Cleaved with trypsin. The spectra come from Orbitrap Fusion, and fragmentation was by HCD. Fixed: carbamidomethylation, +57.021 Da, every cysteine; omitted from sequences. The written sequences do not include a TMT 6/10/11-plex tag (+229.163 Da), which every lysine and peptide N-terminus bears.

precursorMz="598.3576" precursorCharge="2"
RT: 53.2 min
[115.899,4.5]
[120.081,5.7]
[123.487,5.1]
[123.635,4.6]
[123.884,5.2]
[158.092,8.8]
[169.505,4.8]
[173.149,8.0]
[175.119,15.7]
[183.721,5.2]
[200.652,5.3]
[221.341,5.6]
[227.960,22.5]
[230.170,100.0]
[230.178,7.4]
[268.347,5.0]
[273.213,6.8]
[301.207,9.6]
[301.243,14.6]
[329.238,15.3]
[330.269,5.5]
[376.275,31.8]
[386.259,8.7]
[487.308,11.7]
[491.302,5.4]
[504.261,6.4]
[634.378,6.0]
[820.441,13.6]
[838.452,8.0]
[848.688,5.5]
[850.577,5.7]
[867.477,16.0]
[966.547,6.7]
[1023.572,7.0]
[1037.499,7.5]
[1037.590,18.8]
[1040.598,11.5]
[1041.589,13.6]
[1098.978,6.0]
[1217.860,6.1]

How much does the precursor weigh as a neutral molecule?
1194.701 Da, calculated as (m/z − 1.00728) × 2.

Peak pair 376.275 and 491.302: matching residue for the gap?
Gap: 115.027 | Match: aspartate (D) | Residue mass: 115.027

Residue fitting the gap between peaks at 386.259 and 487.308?
That is a gap of 101.049, so it matches threonine (T) (residue mass 101.048).

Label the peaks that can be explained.
120.081 (imm(F)); 230.170 (tag ion); 301.243 (a1); 329.238 (b1); 376.275 (y1); 386.259 (b2); 487.308 (b3); 491.302 (y2); 634.378 (b4); 820.441 (b6); 867.477 (y6)

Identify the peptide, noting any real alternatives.
1) VGTFADK, 0.99

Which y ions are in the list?
y1, y2 and y6.